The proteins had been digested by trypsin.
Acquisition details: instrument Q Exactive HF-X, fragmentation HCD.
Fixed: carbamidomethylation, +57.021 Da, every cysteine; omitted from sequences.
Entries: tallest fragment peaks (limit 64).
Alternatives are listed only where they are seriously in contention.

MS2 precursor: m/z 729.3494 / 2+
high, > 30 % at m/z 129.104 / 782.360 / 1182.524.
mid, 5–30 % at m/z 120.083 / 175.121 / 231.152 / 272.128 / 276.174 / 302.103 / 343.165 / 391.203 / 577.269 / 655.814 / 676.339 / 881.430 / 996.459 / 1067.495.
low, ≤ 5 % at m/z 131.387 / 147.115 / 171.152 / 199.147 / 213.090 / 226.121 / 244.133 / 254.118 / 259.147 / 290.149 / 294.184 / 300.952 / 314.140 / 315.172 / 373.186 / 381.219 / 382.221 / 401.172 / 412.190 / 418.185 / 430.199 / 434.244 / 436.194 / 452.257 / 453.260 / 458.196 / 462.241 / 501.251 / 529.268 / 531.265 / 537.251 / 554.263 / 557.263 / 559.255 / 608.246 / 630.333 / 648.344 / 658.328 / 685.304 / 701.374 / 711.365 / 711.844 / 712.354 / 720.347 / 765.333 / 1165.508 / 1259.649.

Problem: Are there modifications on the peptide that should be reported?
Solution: No, none to report.

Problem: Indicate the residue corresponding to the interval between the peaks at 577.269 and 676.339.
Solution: A difference of 99.070 is observed; it matches valine (V), residue mass 99.068.

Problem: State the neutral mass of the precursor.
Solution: Mass (neutral) 1456.684 Da, computed as (m/z − 1.00728) × 2.

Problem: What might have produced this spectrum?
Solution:
- FKDADVPMTYDR (99%)

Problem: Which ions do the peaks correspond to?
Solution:
782.360 y6
1182.524 y10
881.430 y7
276.174 b2
175.121 y1
676.339 b6
1067.495 y9
996.459 y8
391.203 b3
655.814 y11(2+)
120.083 immonium F
577.269 b5
302.103 int. DAD
462.241 b4
401.172 int. DADV
648.344 a6
259.147 b2-17
720.347 prec-18(2+)
554.263 y4
685.304 y5
765.333 y6-17
559.255 b5-18
244.133 int. KD
430.199 int. KDAD
658.328 b6-18
315.172 int. KDA
290.149 y2
1165.508 y10-17
608.246 int. PMTYD
434.244 a4